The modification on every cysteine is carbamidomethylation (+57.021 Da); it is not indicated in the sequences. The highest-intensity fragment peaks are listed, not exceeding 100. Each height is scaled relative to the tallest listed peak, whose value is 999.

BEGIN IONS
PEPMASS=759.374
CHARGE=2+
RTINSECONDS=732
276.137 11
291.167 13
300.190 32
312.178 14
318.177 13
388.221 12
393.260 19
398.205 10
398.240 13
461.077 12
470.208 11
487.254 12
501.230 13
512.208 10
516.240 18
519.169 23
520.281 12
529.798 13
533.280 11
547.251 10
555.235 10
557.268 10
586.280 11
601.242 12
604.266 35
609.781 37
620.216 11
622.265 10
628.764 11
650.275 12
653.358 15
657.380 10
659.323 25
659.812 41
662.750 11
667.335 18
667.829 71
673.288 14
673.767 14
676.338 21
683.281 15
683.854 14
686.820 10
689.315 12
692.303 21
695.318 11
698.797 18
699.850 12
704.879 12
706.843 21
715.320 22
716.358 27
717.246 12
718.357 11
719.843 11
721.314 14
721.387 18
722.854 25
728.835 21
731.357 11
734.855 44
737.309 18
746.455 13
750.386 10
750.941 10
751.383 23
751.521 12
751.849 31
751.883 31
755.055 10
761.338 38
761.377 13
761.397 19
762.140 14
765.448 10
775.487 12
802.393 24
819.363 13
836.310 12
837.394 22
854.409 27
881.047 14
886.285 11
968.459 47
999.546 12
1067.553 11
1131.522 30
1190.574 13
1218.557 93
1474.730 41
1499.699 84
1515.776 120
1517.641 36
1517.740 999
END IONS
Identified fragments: 300.19 -> b3, 547.25 -> y5, 557.27 -> y10-H2O++, 604.27 -> y6, 609.78 -> y11++, 659.32 -> y12++, 706.84 -> y13-H2O++, 837.39 -> y8-NH3, 854.41 -> y8, 968.46 -> y9, 1131.52 -> y10, 1218.56 -> y11, 1517.74 -> precursor
Likeliest peptide: SIVSYNHLGNNDGK (90%)
Mods: none; Chemical formula: C64H100N20O23; Matched intensity: 48%; Cleavages seen: 7 of 13; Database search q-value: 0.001; From protein: inositol-3-phosphate synthase (PBANKA_1111400, A0A509ANT7); Taxon: Plasmodium berghei; Precursor neutral mass: 1516.733 Da; Order taken from the database: S1-I2, H7-L8, N10-K14

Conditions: The protease used was trypsin. Spectrometer: timsTOF Pro.